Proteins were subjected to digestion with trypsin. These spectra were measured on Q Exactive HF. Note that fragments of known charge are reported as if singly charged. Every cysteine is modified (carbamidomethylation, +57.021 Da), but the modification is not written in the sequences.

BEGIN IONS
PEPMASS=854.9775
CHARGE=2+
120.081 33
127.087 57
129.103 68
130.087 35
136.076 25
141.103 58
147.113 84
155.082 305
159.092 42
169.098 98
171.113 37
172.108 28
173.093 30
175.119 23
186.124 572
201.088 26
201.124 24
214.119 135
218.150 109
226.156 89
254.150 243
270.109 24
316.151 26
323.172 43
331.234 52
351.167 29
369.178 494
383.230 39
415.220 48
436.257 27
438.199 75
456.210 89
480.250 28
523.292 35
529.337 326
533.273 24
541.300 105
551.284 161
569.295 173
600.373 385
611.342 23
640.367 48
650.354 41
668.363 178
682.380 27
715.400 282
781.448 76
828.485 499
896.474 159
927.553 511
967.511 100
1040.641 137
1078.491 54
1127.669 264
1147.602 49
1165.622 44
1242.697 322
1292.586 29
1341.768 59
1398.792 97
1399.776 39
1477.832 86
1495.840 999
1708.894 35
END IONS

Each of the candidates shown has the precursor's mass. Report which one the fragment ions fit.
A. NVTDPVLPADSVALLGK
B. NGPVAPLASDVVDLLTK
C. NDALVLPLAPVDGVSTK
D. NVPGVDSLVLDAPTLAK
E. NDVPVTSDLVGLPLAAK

D

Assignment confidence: 99%
Interpreted peaks: 127.09 is internal PG-CO, 129.10 is y1-H2O, 130.09 is y1-NH3, 141.10 is internal AP-CO, 147.11 is y1, 155.08 is internal PG, 169.10 is internal AP, 186.12 is a2, 201.12 is y2-NH3, 214.12 is b2, 218.15 is y2, 254.15 is internal VPG, 316.15 is internal DSL, 331.23 is y3, 351.17 is b4-NH3, 369.18 is internal PGVD, 383.23 is internal APTL, 415.22 is internal VDSL, 456.21 is internal PGVDS, 529.34 is y5, 569.30 is internal PGVDSL, 600.37 is y6, 715.40 is y7, 828.49 is y8, 927.55 is y9, 1040.64 is y10, 1127.67 is y11, 1242.70 is y12, 1341.77 is y13, 1398.79 is y14, 1477.83 is y15-H2O, 1495.84 is y15